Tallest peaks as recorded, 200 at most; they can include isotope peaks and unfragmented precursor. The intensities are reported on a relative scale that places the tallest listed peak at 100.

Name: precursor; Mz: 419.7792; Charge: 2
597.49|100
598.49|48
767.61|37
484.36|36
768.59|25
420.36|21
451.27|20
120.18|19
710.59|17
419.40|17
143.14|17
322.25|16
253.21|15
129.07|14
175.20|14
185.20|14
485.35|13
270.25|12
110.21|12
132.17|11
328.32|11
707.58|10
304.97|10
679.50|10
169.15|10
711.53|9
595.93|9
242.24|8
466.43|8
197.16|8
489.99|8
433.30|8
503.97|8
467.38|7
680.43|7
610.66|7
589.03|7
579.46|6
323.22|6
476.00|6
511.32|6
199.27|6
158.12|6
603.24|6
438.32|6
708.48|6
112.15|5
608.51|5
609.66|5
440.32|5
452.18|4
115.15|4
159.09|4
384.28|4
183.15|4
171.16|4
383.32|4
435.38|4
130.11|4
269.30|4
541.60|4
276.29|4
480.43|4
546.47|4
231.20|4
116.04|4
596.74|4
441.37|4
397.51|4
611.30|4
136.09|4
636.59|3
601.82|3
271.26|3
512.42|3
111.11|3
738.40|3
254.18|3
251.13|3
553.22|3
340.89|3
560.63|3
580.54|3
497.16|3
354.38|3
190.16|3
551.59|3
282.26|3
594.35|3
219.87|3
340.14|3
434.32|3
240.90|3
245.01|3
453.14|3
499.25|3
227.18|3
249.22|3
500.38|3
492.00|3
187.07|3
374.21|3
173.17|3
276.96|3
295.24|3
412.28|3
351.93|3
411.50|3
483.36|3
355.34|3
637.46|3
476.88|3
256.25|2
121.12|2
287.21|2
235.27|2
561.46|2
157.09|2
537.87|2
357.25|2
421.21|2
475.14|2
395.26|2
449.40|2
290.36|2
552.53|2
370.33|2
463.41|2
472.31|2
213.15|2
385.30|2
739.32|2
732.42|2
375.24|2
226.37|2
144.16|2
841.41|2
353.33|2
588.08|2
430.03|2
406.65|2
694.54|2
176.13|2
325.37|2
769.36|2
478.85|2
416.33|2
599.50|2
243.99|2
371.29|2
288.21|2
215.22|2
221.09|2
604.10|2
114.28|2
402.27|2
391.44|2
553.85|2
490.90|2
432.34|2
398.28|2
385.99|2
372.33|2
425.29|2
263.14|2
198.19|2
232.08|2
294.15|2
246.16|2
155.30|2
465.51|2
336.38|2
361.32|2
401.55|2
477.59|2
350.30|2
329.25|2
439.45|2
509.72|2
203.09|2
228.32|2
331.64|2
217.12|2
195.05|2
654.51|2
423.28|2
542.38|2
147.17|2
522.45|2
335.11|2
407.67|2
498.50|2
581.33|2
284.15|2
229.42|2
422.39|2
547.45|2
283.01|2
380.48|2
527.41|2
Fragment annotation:
y1+ 132.17
y2+ 231.20
y3+ 328.32
y4+ 484.36
y5+ 597.49
y6+ 710.59
y7+ 767.61
b2+ 129.07
b3+ 242.24
b6+ 608.51
b6++ 304.97
b7+ 707.58
y4-H2O+ 466.43
a7+ 679.50
y4+ 13C 485.35
y5+ 13C 598.49
b7+ 13C 708.48
y6+ 13C 711.53
Interpretation: AGIIRPVL (prob. 0.99)
Mods: none | Backbone bonds with an ion: 7 of 7 | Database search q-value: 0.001 | Measured neutral mass: 837.544 Da | Termini: one end was not made by the enzyme

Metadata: The peptides result from digestion with trypsin. The mass spectrometer used was Orbitrap Fusion, with HCD as the fragmentation method. Low-resolution MS/MS; allow 0.5 m/z on fragment masses.